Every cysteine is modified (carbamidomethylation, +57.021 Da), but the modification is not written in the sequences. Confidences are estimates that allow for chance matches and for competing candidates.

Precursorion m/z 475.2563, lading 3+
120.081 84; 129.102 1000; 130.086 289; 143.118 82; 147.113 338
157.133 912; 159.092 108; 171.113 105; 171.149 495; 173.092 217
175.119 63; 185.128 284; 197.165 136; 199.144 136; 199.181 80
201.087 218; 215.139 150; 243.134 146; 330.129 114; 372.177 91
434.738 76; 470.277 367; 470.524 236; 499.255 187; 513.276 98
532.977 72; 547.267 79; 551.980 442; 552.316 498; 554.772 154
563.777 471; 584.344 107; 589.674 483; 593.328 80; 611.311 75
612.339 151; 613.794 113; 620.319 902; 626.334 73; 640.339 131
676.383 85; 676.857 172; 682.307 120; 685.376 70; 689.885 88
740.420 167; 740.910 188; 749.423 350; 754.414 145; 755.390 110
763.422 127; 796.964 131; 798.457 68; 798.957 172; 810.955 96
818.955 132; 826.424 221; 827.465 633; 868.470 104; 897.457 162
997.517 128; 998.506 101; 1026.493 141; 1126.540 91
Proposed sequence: ALLEEIERHGEK (0.99)
PTMs: none | Calculated mass: 1422.7467 Da | Precursor mass error: +0.3 ppm | Matched intensity: 40% | Precursor neutral mass: 1422.747 Da
Labelled peaks: 129.102 (y_1-H2O), 157.133 (a_2), 620.319 (y_10 2+), 563.777 (y_9 2+), 147.113 (y_1), 130.086 (y_1-NH3), 185.128 (b_2), 499.255 (y_8 2+), 676.857 (y_11 2+), 554.772 (y_9-H2O 2+), 997.517 (y_8), 755.390 (y_6), 868.470 (y_7), 372.177 (int(LEE)), 1126.540 (y_9), 434.738 (y_7 2+), 611.311 (y_10-H2O 2+), 626.334 (y_5)

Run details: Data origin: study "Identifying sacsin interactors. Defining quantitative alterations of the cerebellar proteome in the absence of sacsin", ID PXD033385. Species listed for the study: Homo sapiens and Mus musculus. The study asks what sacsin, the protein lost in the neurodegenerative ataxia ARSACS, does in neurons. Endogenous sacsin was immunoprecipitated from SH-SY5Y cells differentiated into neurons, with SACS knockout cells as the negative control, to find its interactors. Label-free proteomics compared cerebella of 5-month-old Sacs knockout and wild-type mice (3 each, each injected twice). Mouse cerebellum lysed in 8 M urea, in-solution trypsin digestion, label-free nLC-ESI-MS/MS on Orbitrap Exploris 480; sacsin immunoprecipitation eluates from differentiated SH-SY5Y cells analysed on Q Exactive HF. Recorded for this sample: strain: C57BL/6; material: cerebellum; genotype: wild type; extract: whole tissue lysate (8 M urea); method: Orbitrap Exploris 480. The digestion used trypsin. Fragmentation | HCD.